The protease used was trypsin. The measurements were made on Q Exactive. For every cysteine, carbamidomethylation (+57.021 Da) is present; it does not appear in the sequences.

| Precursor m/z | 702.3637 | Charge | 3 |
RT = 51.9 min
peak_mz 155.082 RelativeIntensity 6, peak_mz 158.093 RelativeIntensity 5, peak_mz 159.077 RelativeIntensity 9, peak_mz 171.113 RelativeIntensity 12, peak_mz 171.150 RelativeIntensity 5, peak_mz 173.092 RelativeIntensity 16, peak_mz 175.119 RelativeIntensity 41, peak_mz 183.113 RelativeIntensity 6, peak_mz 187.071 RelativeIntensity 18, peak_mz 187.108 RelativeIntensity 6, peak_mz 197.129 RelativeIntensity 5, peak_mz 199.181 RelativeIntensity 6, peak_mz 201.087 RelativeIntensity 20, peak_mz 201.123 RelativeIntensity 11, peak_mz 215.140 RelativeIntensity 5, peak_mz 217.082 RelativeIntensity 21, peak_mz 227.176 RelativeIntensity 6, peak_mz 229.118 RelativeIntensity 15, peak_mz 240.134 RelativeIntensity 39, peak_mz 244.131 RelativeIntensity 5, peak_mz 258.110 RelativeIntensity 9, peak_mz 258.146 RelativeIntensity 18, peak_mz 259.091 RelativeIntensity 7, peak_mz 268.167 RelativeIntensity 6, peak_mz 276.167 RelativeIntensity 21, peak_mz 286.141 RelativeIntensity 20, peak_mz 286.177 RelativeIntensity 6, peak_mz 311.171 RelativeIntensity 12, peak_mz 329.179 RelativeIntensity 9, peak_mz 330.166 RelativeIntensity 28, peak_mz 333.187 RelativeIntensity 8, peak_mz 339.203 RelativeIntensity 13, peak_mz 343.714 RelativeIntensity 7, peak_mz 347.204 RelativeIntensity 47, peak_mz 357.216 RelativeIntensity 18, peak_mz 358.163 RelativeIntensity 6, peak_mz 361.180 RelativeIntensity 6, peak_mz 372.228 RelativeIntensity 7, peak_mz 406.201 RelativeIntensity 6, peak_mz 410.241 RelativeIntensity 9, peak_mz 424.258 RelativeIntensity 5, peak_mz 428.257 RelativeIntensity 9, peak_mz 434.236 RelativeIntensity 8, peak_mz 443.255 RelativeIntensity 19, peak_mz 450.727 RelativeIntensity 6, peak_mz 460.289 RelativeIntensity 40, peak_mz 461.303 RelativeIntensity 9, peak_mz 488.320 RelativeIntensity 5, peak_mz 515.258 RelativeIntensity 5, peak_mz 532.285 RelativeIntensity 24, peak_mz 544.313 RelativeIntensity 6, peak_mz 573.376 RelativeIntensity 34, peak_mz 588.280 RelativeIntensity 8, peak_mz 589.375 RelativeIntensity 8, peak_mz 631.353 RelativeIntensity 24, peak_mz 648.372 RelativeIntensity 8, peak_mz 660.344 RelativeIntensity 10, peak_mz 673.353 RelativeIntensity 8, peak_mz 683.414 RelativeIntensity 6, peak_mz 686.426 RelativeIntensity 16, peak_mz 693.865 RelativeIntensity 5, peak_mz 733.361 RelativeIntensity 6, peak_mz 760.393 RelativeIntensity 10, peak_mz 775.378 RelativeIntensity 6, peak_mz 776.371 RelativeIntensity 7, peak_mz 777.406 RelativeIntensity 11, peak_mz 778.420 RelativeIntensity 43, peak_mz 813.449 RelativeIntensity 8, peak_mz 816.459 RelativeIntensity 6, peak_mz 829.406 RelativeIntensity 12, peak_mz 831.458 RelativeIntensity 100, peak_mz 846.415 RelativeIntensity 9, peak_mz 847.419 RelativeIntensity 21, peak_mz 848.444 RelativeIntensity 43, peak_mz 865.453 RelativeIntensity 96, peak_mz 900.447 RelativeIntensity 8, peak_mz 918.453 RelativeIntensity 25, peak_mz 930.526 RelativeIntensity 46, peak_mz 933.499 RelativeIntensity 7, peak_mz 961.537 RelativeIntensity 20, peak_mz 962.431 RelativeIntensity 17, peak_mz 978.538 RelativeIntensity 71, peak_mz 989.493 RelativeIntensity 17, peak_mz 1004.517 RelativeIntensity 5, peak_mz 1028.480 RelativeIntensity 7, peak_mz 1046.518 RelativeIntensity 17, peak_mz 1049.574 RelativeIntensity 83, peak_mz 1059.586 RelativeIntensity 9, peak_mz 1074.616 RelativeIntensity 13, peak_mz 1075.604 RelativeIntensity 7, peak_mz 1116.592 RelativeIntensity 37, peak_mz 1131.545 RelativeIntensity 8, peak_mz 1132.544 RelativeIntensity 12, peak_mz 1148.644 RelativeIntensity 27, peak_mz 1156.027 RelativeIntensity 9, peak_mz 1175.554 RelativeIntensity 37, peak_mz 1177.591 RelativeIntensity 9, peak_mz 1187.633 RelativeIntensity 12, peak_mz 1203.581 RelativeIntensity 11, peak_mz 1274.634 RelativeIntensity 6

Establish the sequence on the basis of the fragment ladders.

In neutral form, the 3+ precursor at m/z 702.3637 has a mass of 2104.069 Da.

From the C-terminus, the y series, with water plus one proton (19.018) as its origin:
y1 175.119: +156.101 = R
y2 276.167: +101.048 = T
y3 347.204: +71.037 = A
y4 460.289: +113.085 = L/I
y5 573.376: +113.087 = L/I
y7 831.458: +258.082 = a mass that would fit E + E
y8 930.526: +99.068 = V
y9 1059.586: +129.060 = E
y10 1116.592: +57.006 = G
y11 1187.633: +71.041 = A
From the last y ion up to MH+: 917.44 = a gap of unknown composition

Starting from a proton (1.007), the b series reads from the N-terminus:
b ion 372.228: +371.221 = a gap of unknown composition
b ion 443.255: +71.027 = A
b ion 544.313: +101.058 = T
b ion 673.353: +129.040 = E
b ion 760.393: +87.040 = S
b ion 847.419: +87.026 = S
b ion 918.453: +71.034 = A
b ion 989.493: +71.040 = A
b ion 1046.518: +57.025 = G
b ion 1175.554: +129.036 = E
b ion 1274.634: +99.080 = V

Sequence with mass gaps: [371.221 Da]ATESSAAGEV[258.082 Da]LLATR. L is written for L/I.

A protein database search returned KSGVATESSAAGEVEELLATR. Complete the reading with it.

KSGV weighs 371.217, for the gap of 371.221.
EE weighs 258.085, for the gap of 258.082.
Its calculated mass is 2104.065 Da, and the precursor gives 2104.069.

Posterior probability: 0.99
Explained peaks: 158.09 y1-NH3 | 175.12 y1 | 244.13 int SGV | 258.11 int AGE | 268.17 int LAT-H2O | 276.17 y2 | 286.14 int GEV | 286.18 int LAT | 347.20 y3 | 358.16 int EVE | 372.23 b4 | 443.26 b5 | 450.73 b10-H2O++ | 460.29 y4 | 544.31 b6 | 573.38 y5 | 588.28 b13++ | 673.35 b7 | 760.39 b8 | 813.45 y7-H2O | 829.41 b9-H2O | 831.46 y7 | 847.42 b9 | 900.45 b10-H2O | 918.45 b10 | 930.53 y8 | 989.49 b11 | 1046.52 b12 | 1059.59 y9 | 1116.59 y10 | 1175.55 b13 | 1187.63 y11 | 1274.63 b14